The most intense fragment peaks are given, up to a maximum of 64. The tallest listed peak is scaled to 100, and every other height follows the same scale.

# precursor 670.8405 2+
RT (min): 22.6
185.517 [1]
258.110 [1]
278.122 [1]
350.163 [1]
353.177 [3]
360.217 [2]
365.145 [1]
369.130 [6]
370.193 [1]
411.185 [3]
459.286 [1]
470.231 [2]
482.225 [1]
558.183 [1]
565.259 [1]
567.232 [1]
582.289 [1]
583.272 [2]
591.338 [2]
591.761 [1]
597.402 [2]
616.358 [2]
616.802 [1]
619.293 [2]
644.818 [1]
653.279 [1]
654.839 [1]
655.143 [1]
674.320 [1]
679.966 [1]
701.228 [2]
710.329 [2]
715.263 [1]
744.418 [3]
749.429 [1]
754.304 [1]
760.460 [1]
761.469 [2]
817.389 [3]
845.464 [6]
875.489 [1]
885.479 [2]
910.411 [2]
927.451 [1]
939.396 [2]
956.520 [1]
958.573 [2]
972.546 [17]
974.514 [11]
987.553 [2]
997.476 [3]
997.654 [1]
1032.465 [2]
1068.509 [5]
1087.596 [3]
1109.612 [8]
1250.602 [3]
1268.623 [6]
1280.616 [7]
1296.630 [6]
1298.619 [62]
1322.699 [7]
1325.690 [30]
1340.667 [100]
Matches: {"C(cam)AHPDYVPILR": "90%"}
Modifications: carbamidomethylation on C1; Formula: C60H93N17O16S; Calculated mass: 1339.6707 Da; Precursor error: -3.2 ppm; Bonds covered: 5 of 10; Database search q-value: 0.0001; Source protein: Acetyl-CoA hydrolase (PDIGIT_LOCUS4299, A0A9W4U854); Position in protein: 468-478; Protein's organism: Periconia digitata; Measured neutral mass: 1339.666 Da
Peak identities: 1340.667 precursor; 972.546 y8; 1109.612 y9; 369.130 b3; 597.402 y5; 760.460 y6; 875.489 y7

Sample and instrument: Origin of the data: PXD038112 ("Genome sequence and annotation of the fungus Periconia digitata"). Organism(s): Periconia digitata. Sample details: strain: Y3 (CNCM I-4278); material: mycelium. Digestion of the proteins employed trypsin. Instrument | timsTOF Pro.